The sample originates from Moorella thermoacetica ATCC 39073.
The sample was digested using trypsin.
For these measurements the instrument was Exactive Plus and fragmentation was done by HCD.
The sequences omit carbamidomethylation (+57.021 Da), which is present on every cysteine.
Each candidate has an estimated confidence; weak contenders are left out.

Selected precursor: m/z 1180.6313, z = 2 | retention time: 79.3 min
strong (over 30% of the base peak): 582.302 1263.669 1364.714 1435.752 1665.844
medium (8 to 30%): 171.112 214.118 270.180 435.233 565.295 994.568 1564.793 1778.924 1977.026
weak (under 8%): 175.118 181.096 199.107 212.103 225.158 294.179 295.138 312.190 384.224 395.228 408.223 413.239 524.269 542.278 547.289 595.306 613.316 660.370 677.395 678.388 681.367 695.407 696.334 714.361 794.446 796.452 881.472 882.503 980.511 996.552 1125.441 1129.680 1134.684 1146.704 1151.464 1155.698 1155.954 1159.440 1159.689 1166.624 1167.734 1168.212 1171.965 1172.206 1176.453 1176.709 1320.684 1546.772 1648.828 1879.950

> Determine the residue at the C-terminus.
R, arginine.

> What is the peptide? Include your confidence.
GLVNPTLTEATPGDLSLVFPYR
Probability: 0.99
Next best: none in contention

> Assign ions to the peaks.
  171.112 b2+
  175.118 y1+
  181.096 PT-H2O internal
  199.107 PT internal
  212.103 NP internal
  214.118 VN internal
  270.180 b3+
  294.179 PTL-H2O internal
  312.190 PTL internal
  384.224 b4+
  413.239 PTLT internal
  435.233 y3+
  542.278 PTLTE internal
  565.295 b6-NH3+
  582.302 y4+
  613.316 PTLTEA internal
  677.395 b7-H2O+
  681.367 y5+
  695.407 b7+
  794.446 y6+
  796.452 b8+
  980.511 y18-NH3++
  994.568 y8+
  1166.624 y10+
  1263.669 y11+
  1364.714 y12+
  1435.752 y13+
  1546.772 y14-H2O+
  1564.793 y14+
  1648.828 y15-NH3+
  1665.844 y15+
  1977.026 y18+

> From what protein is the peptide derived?
FAD dependent oxidoreductase (Moth_2310, Q2RG42), residues 359 to 380; number of other genes with the same peptide: 1.